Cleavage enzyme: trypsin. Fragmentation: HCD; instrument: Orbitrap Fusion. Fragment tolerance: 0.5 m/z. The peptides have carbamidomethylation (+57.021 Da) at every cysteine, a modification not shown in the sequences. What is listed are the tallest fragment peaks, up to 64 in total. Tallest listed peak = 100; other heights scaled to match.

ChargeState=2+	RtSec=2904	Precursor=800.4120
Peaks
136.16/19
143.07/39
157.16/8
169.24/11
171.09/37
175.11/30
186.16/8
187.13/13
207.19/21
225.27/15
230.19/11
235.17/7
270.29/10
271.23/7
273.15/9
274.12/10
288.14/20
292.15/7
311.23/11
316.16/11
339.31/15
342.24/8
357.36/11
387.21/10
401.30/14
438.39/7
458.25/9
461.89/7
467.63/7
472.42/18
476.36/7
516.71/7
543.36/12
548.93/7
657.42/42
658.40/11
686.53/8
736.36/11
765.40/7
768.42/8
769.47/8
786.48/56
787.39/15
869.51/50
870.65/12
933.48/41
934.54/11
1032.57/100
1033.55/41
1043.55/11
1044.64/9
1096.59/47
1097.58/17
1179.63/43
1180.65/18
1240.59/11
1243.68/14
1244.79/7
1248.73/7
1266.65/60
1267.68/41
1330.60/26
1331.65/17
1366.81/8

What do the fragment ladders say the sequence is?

From precursor m/z 800.4120 and charge 2+, the neutral mass comes to 1598.809 Da.

y series from the C-terminal end, starting value H2O + H+ (19.018):
y1 175.11: +156.09 = R
y2 288.14: +113.03 = L/I
y3 401.30: +113.16 = L/I
y4 472.42: +71.12 = A
y5 543.36: +70.94 = A
y6 657.42: +114.06 = N
y7 786.48: +129.06 = E
y8 933.48: +147.00 = perhaps F, or M(+15.99)
y9 1096.59: +163.11 = Y
y10 1243.68: +147.09 = F
y11 1330.60: +86.92 = S
What remains between the final y ion and the whole peptide (MH+)? 269.22 = a gap consistent with L/I + R

b series, reading in from the N-terminus, initial value a proton (1.007):
b2 171.09: +170.08 = a gap consistent with A + V, or G + L/I
b ion 357.36: +186.27 = a gap consistent with W, or A + D, or E + G, or S + V

From b 171.09, y 1330.60 and the neutral mass: 99.13 = V

So far the sequence reads [170.08]VSFY[147.00]ENAALLR, with masses in place of the unread parts. Each L may be isoleucine.

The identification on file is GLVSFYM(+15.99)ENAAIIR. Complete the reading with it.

Gap 170.08 -> GL (170.106)
Gap 147.00 -> M(+15.99) (147.035)
Its calculated mass is 1598.813 Da, and the precursor gives 1598.809.

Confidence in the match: 0.99
What each peak is: {"Y immonium": 136.16, "a2": 143.07, "y1-H2O": 157.16, "b2": 171.09, "y1": 175.11, "b3 or y2-H2O": 270.29, "y2": 288.14, "b4-H2O": 339.31, "b4": 357.36, "y3": 401.30, "y8-H2O++": 458.25, "y4": 472.42, "a5": 476.36, "y5": 543.36, "y9++": 548.93, "y6": 657.42, "y6 M+1": 658.40, "y7-H2O": 768.42, "y7-NH3": 769.47, "y7": 786.48, "y7 M+1": 787.39, "y8": 933.48, "y8 M+1": 934.54, "y9": 1096.59, "y9 M+1": 1097.58, "y10": 1243.68, "y10 M+1": 1244.79, "y11": 1330.60, "y11 M+1": 1331.65}